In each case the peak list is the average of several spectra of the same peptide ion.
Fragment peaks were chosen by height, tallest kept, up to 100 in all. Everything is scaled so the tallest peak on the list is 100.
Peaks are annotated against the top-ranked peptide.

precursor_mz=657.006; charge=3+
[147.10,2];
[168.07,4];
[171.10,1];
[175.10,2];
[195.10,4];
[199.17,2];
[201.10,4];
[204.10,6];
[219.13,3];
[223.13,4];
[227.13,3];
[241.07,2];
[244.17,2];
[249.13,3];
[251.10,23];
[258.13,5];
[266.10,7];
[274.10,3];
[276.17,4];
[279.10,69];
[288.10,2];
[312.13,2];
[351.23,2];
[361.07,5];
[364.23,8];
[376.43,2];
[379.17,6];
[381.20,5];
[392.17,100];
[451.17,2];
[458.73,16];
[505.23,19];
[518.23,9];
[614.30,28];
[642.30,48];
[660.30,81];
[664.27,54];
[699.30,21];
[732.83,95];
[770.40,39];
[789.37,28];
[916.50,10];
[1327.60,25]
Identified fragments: y1 +K at 147.10 | y2 +E at 276.17 | y3++ +L at 195.10 | y4 +E at 518.23 | y7 +IRE at 916.50 | y7++ at 458.73 | y12 at 1327.60 | y12++ at 664.27 | y13++ +H at 732.83 | y14++ +L at 789.37 | b2 +DY at 279.10 | b3 +L at 392.17 | b4 +L at 505.23 | b5 +H at 642.30 | b6 +G at 699.30 | b7 +A at 770.40 | y2-H2O at 258.13 | a2 at 251.10 | a3 at 364.23 | a5 at 614.30
Peptide: DYLLHGAPGEIREELEK (99%)
Modifications: none; Chemical formula: C87H137N23O29; Explained intensity: 80%; Cleavages seen: 11 of 16; Order taken from the database: D1-Y2, P8-E10, I11-E13

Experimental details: Sample: Rattus norvegicus. Dissociation method: CID. Fragment m/z values are accurate only to about 0.5.